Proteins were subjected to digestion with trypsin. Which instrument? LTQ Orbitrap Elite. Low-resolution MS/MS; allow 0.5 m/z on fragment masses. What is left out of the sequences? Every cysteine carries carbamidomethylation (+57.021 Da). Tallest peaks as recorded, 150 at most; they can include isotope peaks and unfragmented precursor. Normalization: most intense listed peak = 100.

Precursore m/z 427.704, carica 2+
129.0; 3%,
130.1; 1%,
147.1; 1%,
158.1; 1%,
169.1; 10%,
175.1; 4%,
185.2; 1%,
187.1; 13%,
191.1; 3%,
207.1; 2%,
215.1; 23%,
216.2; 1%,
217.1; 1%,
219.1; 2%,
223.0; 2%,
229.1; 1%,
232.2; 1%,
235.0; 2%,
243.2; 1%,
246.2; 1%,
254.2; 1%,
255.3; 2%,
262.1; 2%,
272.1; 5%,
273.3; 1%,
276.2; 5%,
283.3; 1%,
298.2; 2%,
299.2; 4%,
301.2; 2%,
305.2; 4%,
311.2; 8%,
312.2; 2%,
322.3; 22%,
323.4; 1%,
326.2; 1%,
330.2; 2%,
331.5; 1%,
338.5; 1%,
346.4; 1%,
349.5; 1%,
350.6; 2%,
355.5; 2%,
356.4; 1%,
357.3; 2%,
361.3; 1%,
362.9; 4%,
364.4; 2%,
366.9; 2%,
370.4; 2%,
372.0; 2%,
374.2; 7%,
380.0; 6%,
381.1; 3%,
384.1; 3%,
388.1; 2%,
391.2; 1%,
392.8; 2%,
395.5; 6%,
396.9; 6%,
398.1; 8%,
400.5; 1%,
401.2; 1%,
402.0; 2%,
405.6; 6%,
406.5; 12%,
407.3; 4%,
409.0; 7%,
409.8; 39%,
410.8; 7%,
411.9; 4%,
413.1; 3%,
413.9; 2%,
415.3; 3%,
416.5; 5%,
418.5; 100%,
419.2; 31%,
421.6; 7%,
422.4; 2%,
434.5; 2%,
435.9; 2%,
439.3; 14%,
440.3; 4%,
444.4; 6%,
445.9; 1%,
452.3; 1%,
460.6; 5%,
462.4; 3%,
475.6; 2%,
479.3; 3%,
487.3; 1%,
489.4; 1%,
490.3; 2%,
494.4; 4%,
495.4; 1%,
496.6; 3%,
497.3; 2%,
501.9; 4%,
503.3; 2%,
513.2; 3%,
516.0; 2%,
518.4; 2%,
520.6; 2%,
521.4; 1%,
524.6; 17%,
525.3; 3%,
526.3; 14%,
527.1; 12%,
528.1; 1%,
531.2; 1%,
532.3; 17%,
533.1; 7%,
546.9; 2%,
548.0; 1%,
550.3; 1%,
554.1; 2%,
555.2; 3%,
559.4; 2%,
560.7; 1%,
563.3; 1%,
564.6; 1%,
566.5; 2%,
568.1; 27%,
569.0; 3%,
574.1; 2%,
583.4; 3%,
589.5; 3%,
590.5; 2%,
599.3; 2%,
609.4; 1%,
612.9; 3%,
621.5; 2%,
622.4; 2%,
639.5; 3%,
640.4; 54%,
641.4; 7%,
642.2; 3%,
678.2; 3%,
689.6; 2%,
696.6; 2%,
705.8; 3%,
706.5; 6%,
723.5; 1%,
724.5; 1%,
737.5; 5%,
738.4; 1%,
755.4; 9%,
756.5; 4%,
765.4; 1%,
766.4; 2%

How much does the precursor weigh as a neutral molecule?
853.393 Da; that is (m/z − 1.00728) times 2.

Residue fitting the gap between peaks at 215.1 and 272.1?
A difference of 57.0 is observed; it matches glycine (G), residue mass 57.0.

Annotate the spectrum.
{"175.1": "y1 +R", "276.2": "y2 +T", "439.3": "y3 +Y", "526.3": "y4 +S", "583.4": "y5 +G", "640.4": "y6 +G", "755.4": "y7 +D", "215.1": "b2 +VD", "272.1": "b3 +G", "311.2": "b4-H2O", "187.1": "a2", "418.5": "precursor-H2O^2", "440.3": "y3 13C", "641.4": "y6 13C", "756.5": "y7 13C"}

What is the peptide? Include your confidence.
VDGGSYTR
Est. probability: 99%
Next best: n/a

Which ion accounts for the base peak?
What appears at m/z 418.5 is precursor-H2O^2, namely the whole peptide after loss of water.